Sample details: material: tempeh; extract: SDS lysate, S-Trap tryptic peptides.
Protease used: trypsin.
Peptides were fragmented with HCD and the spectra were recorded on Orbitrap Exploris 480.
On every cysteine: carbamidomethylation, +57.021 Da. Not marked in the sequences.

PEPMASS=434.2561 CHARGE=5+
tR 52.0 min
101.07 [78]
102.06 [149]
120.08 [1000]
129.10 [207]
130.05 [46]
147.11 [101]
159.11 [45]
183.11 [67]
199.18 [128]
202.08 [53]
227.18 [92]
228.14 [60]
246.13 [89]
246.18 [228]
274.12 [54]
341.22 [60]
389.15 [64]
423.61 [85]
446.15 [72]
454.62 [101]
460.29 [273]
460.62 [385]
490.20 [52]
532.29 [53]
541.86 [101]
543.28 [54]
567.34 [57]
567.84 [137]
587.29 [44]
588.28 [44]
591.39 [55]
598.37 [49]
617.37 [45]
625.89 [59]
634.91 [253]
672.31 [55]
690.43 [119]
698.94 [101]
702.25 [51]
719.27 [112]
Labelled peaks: immonium Q 101.07, immonium E 102.06, y(1)-H2O 129.10, y(1) 147.11, a(2) 199.18, b(2) 227.18, y(2) 246.18, b(3) 341.22, y(11)^3+ 423.61, int. NSDE 446.15, y(9)^2+ 541.86, b(5) 543.28, y(10)^2+ 591.39, y(11)^2+ 634.91, b(6) 672.31, y(12)-NH3^2+ 690.43, y(12)^2+ 698.94
Likeliest peptide: IINSDEVQSVVRPIKKDVK
Probability correct: 0.99
PTMs: none; Theoretical neutral mass: 2166.2372 Da; Explained intensity: 40%; Bonds covered: 10 of 18; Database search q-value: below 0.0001; Precursor neutral mass: 2166.244 Da; Order not shown by the fragments: S4-D5, V11-D17